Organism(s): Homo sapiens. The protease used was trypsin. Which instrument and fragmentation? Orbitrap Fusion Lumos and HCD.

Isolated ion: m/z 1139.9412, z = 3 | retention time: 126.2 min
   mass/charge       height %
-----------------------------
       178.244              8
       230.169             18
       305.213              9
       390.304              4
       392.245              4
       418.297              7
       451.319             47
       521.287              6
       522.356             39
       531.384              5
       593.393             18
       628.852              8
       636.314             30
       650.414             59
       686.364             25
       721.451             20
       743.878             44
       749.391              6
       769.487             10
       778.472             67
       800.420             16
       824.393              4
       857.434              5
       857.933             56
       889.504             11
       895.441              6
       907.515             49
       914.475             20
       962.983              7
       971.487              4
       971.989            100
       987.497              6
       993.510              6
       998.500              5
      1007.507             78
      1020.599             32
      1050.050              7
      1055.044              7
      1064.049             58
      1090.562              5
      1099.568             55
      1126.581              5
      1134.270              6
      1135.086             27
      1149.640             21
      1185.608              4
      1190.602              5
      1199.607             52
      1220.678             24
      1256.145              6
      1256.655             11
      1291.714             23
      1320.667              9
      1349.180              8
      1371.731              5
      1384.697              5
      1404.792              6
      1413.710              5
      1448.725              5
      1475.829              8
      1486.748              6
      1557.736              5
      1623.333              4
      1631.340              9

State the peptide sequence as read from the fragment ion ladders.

Precursor: m/z 1139.9412; charge: 3+; neutral mass: 3416.802 Da.

y ladder, starting at 19.018 for water plus a proton, read from the C-terminus:
y1 451.319: +432.301 = K(+304.21)
y2 522.356: +71.037 = A
y3 593.393: +71.037 = A
y4 650.414: +57.021 = G
y5 721.451: +71.037 = A
y6 778.472: +57.021 = G
y7 907.515: +129.043 = E
y8 1020.599: +113.084 = L/I
y9 1149.640: +129.041 = E
y10 1220.678: +71.038 = A
y11 1291.714: +71.036 = A
y12 1404.792: +113.078 = L/I
y13 1475.829: +71.037 = A
Interval from the last y ion to the full peptide (MH+): 1941.98 = a gap, not read here

The b series is read from the N-terminus and starts from a proton (1.007):
b1 392.245: +391.238 = S with the terminal +304.21
b2 521.287: +129.042 = E
b3 636.314: +115.027 = D
b5 824.393: +188.079 = a gap that may be G + M, or S + T (this step gives no order)
b7 1371.731: +547.338 = a gap that may be D + K(+304.21) (this step gives no order)
b8 1486.748: +115.017 = D

b 1486.748 plus y 1475.829 differs from the neutral mass plus two protons by 456.24 = a gap, not read here

Together the steps give (+304.21)-SED[188.079][547.338]D[456.24]ALAAELEGAGAAK(+304.21), with each open stretch written as its mass. L = Leu or Ile.

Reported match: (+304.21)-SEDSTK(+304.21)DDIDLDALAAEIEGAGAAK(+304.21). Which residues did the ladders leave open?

ST accounts for the 188.079 gap (calc. 188.080).
K(+304.21)D accounts for the 547.338 gap (calc. 547.329).
IDLD accounts for the 456.24 gap (calc. 456.222).
Calculated mass 3416.798 Da; observed 3416.802 Da.

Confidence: 0.99
Peaks accounted for: {"intact tag": 305.213, "b1": 392.245, "y1": 451.319, "b2": 521.287, "y2": 522.356, "y3": 593.393, "b6^2": 628.852, "b3": 636.314, "y4": 650.414, "b7^2": 686.364, "y5": 721.451, "b8^2": 743.878, "y6": 778.472, "b9^2": 800.420, "b5": 824.393, "b10^2": 857.933, "y7-H2O": 889.504, "y7": 907.515, "b11^2": 914.475, "b12-H2O^2": 962.983, "b12^2": 971.989, "b13-H2O^2": 998.500, "b13^2": 1007.507, "y8": 1020.599, "b14-H2O^2": 1055.044, "b14^2": 1064.049, "b15-H2O^2": 1090.562, "b15^2": 1099.568, "b16-NH3^2": 1126.581, "precursor-NH3^3": 1134.270, "b16^2": 1135.086, "y9": 1149.640, "b17-H2O^2": 1190.602, "b17^2": 1199.607, "y10": 1220.678, "b18^2": 1256.145, "b18^2 isotope": 1256.655, "y11": 1291.714, "b19^2": 1320.667, "b20^2": 1349.180, "b7": 1371.731, "b21^2": 1384.697, "y12": 1404.792, "b23^2": 1448.725, "y13": 1475.829, "b8": 1486.748}